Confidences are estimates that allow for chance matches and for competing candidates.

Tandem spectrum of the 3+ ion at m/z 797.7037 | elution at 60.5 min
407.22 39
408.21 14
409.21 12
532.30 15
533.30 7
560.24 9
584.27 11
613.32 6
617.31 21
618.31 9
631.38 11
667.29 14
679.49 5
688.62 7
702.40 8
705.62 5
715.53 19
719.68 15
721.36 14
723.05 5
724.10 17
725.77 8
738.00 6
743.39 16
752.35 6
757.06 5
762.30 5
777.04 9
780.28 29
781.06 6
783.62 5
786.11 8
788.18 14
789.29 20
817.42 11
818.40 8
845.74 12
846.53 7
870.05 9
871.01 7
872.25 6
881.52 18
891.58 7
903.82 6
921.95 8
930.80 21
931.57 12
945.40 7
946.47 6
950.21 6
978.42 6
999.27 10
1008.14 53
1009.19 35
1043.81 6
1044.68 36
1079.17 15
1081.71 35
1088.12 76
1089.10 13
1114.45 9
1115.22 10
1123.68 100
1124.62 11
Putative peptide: TEFPFGQHSSGEAAQDAVRASAQ
Estimated probability: 0.80
Alternative assignments: n/a
Fragment annotation: y5 at 532.30, y5 13C at 533.30, y6-H2O at 613.32, y6 at 631.38, b13²⁺ at 688.62, y7 at 702.40, b15²⁺ at 788.18, b7-H2O at 789.29, y8 at 817.42, b16²⁺ at 845.74, b18²⁺ at 930.80, y9 at 945.40

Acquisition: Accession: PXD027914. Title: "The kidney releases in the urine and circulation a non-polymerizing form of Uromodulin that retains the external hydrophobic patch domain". Material from Homo sapiens was analysed. Sample details: method: Orbitrap Fusion Lumos, chymotrypsin digest, CID. The digestion used chymotrypsin. The fragments were produced by CID. MS2 resolution: low (0.5 m/z tolerance).